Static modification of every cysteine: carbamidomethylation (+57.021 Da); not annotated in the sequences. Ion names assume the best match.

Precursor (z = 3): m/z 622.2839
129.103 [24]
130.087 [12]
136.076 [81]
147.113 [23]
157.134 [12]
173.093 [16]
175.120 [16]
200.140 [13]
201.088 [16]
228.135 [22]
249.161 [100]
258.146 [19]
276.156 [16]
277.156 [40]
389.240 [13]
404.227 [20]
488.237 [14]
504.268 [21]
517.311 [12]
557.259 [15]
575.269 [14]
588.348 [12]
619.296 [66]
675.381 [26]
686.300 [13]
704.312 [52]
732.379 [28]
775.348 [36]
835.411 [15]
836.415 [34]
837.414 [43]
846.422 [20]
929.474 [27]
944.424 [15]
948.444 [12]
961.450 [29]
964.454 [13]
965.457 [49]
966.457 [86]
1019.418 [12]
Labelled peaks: 147.11 y1 | 276.16 y2 | 389.24 y3 | 504.27 y4 | 619.30 y5 | 732.38 y6 | 846.42 y7 | 961.45 y8 | 258.15 b2 | 488.24 b4 | 575.27 b5 | 704.31 b6 | 775.35 b7 | 1019.42 b9 | 129.10 y1-H2O | 130.09 y1-NH3 | 944.42 y8-NH3 | 557.26 b5-H2O | 686.30 b6-H2O
ID: KETESEAEDNLDDLEK - high
Mods: none
Matched intensity: 40%
Species: Homo sapiens
Measured neutral mass: 1863.830 Da
Stretches of unproven order: K1-E2, T3-E4

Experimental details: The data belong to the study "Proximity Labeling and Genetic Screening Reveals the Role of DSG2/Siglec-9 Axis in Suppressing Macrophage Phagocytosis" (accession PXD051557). Sample source (organism): Homo sapiens. Sample details: strain: A375 melanoma cell line; material: cells; extract: streptavidin enrichment of biotinylated proteins. Digestion was done with trypsin. Setup: Q Exactive, HCD.